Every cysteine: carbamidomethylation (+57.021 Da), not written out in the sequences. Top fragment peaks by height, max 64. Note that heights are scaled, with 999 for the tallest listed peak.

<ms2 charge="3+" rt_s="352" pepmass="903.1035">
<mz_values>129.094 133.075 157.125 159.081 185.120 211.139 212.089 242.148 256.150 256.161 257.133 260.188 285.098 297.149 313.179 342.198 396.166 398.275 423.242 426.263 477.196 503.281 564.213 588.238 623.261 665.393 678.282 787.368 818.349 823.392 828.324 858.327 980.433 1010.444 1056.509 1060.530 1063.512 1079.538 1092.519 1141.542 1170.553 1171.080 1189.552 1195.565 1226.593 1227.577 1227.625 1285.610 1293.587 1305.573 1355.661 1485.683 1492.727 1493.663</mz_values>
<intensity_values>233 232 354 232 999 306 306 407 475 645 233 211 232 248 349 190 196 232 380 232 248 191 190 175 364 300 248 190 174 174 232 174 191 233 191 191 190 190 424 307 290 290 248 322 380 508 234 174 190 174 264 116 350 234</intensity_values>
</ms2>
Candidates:
1. LAALGVVDSEIM(+15.99)HEFNANDLEYLK - probable, 90%
Mass error: -12.0 ppm
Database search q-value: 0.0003
Protein match: Isoleucine--tRNA ligase (ileS, A0AB74KNG8)
Peak annotations: b3 (256.16); a5 (398.28); b5 (426.26); y5 (665.39); y9 (1079.54); y19++ (1141.54); y10 (1226.59); y11 (1355.66); y12 (1492.73)

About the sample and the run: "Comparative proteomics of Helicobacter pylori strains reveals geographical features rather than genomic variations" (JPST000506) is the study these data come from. Experimental condition: organism: Helicobacter pylori. Digest: trypsin.